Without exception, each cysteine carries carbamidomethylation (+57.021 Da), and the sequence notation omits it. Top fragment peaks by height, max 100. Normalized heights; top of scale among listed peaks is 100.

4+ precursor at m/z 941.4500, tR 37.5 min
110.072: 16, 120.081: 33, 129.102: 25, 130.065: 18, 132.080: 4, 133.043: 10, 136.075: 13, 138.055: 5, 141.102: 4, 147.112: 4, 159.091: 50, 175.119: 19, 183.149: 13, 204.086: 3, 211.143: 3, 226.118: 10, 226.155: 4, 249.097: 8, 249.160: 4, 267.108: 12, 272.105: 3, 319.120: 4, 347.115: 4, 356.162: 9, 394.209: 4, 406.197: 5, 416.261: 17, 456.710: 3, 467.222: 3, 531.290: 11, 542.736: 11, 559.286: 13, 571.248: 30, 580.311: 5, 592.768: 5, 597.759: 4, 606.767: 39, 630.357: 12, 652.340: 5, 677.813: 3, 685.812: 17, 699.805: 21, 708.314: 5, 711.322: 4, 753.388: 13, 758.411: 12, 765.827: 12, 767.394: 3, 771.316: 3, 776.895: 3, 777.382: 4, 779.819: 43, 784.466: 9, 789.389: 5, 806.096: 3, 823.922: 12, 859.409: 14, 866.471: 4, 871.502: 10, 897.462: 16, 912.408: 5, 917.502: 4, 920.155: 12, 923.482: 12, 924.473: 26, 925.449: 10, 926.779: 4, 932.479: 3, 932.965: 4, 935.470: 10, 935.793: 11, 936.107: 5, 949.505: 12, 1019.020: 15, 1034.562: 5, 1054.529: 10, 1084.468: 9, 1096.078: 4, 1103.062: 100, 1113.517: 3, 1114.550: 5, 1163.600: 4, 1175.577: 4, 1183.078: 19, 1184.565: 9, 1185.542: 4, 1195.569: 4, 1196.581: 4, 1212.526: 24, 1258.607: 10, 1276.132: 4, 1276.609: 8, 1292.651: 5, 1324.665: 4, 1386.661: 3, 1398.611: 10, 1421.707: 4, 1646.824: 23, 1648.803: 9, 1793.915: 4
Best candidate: HSRLESSDGDGAWCPAGSVFPKEEEYLQVDLQR - 90%
Mods: only the fixed ones
Formula: C162H244N46O56S
Precursor error: +8.7 ppm
Backbone bonds with an ion: 20 of 32
Protein match: Epithelial discoidin domain-containing receptor 1 (DDR1, Q08345)
Species: Homo sapiens
Order taken from the database: H1-D8, G9-D10, G17-V19, P21-K22, L31-Q32
Interpreted peaks: 110.07: immonium H | 120.08: immonium F | 133.04: immonium C(cam) | 136.08: immonium Y | 159.09: immonium W | 175.12: y1 | 226.12: int PAG | 226.16: int PK | 319.12: int WC-CO | 347.12: int WC | 406.20: int EYL | 416.26: y3 | 456.71: b8++ | 531.29: y4 | 542.74: b10++ | 559.29: int PAGSVF | 571.25: b11++ | 597.76: b12-H2O++ | 606.77: b12++ | 630.36: y5 | 699.81: b13++ | 758.41: y6 | 771.32: b14-NH3++ | 779.82: b14++ | 823.92: y13++ | 871.50: y7 | 897.46: y14++ | 912.41: b8 | 1019.02: y17++ | 1034.56: y8 | 1054.53: y18++ | 1084.47: b10 | 1103.06: y19++ | 1163.60: y9 | 1183.08: y20++ | 1212.53: b12 | 1276.13: y21++ | 1292.65: y10 | 1398.61: b13 | 1421.71: y11 | 1646.82: y13 | 1793.92: y14

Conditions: Sampled organism(s): Homo sapiens. Recorded for this sample: material: urine; clinical group: healthy; extract: protein fraction (ultrafiltration retentate, digested); fraction: fraction 7-9; method: LC-MS/MS, Q Exactive. Peptides were fragmented with HCD.